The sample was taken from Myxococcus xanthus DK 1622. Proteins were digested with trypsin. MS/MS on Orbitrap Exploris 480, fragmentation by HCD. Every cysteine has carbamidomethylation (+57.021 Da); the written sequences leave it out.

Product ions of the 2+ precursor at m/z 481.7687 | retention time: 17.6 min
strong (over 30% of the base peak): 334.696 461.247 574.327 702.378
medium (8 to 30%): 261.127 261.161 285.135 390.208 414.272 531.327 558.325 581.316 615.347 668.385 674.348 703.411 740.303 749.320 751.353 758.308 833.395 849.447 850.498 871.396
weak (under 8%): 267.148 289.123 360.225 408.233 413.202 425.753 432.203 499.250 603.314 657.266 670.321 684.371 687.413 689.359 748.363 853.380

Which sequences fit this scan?
#1 LFSGPTGVGK, 0.99

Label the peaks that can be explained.
360.23 y4, 558.33 y6, 615.35 y7, 702.38 y8, 849.45 y9, 261.16 b2, 603.31 b6, 684.37 y8-H2O

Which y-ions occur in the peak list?
y4, y6, y7, y8 and y9.

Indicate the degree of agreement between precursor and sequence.
Against the calculated m/z of 481.7689, the error is -0.5 ppm.